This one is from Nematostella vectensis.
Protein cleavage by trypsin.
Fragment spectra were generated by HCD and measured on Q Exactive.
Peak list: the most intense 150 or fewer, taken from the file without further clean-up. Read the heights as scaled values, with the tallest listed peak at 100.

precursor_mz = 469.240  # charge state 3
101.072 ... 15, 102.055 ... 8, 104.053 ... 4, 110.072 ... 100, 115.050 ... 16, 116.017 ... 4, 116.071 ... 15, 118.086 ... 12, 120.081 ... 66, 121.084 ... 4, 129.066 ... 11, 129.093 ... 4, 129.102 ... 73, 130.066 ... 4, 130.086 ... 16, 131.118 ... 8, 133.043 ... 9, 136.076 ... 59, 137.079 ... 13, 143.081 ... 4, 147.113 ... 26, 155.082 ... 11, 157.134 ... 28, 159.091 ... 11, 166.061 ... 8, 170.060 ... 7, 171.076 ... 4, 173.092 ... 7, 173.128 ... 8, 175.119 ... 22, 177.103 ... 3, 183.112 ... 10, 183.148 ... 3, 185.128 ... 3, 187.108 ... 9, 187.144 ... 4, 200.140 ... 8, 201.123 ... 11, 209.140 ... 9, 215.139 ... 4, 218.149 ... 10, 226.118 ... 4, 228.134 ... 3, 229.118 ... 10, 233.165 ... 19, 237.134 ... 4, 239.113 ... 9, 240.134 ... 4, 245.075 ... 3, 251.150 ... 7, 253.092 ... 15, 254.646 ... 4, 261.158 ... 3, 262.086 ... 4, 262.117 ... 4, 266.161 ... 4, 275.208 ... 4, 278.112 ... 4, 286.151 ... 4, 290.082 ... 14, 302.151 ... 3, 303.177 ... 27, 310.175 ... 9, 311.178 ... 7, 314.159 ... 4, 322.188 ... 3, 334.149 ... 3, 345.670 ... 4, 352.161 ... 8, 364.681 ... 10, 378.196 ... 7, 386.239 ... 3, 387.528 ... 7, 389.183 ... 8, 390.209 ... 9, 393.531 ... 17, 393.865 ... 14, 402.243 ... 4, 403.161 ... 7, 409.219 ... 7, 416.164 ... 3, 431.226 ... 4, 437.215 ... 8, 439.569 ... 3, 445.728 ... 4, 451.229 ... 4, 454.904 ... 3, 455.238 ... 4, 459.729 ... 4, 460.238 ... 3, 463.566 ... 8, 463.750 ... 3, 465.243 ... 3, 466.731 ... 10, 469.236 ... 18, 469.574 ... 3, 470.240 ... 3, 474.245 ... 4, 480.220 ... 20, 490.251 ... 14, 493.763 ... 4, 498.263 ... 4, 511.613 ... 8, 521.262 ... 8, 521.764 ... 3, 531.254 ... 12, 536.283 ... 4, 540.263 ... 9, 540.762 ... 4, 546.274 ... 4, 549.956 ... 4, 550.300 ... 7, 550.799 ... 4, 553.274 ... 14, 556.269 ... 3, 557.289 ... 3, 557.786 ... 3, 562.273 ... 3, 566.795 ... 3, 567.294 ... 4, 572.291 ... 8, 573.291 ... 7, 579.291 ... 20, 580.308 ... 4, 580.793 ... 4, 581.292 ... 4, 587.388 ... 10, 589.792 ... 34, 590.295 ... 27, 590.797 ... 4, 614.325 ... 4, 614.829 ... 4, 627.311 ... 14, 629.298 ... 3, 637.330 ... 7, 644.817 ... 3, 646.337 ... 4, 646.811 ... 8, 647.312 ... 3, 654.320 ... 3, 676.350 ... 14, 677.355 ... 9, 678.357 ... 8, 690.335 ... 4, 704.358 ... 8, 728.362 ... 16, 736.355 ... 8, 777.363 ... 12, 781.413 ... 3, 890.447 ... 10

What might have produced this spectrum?
[Carbamyl]-AIHDVVTHKDEV (0.85)

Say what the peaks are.
110.07 -> imm(H); 589.79 -> y_10++; 590.30 -> y_10++ isotope; 480.22 -> b_4; 579.29 -> b_5; 393.53 -> y_10+++; 115.05 -> b_1; 728.36 -> y_6; 490.25 -> y_4; 627.31 -> y_5; 393.87 -> y_10+++ isotope; 118.09 -> y_1; 364.68 -> y_6++; 229.12 -> y_2-H2O; 390.21 -> b_7++; 352.16 -> int(HDV); 102.06 -> imm(E); 463.57 -> p-NH3+++; 521.26 -> y_9++; 200.14 -> a_2; 637.33 -> y_11-H2O++; 455.24 -> y_8-NH3++; 580.31 -> b_10++; 581.29 -> y_10-NH3++; 431.23 -> y_11+++; 646.34 -> y_11++; 451.23 -> int(HDVV); 580.79 -> y_10-H2O++; 314.16 -> y_5++; 590.80 -> y_10++ 2nd isotope; 228.13 -> b_2; 463.75 -> y_8++; 521.76 -> y_9++ isotope; 465.24 -> int(IHDV); 644.82 -> b_11++